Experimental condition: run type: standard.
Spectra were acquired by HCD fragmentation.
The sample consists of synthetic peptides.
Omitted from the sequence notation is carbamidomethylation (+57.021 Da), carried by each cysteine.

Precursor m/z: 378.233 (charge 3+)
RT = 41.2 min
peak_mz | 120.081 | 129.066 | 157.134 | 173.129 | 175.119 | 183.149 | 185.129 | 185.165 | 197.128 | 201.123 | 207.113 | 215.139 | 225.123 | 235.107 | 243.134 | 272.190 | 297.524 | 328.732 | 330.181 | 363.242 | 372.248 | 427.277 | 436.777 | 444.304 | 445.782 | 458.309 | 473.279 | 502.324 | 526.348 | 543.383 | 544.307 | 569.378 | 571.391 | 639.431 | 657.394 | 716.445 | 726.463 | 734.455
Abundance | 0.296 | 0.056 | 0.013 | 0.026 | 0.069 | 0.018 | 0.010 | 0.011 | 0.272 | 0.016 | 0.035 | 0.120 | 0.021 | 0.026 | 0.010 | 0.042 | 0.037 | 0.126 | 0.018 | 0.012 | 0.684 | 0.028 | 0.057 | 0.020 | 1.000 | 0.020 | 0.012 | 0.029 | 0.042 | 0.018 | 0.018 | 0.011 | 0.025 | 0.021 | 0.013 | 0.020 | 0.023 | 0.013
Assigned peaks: {"y1": 175.119, "y3": 444.304, "y4++": 272.190, "y5++": 328.732, "y6++": 372.248, "y7++": 445.782, "y7+++": 297.524, "y8++": 502.324, "b2": 243.134, "y3-NH3": 427.277, "y4-NH3": 526.348, "y5-NH3": 639.431, "y6-NH3": 726.463, "y6-H2O++": 363.242, "y7-H2O++": 436.777, "b2-H2O": 225.123, "a2": 215.139, "SL-CO internal": 173.129, "SL internal": 201.123, "FS-CO internal": 207.113, "FS internal": 235.107, "imm. F": 120.081}
Rank 1: EIFSLVLRR
Match probability: 0.99
Modified residues: none; Molecular formula: C52H89N15O13; Calculated mass: 1131.6764 Da; Matched intensity: 83%; Observed mass: 1131.677 Da; Order not shown by the fragments: L7-R8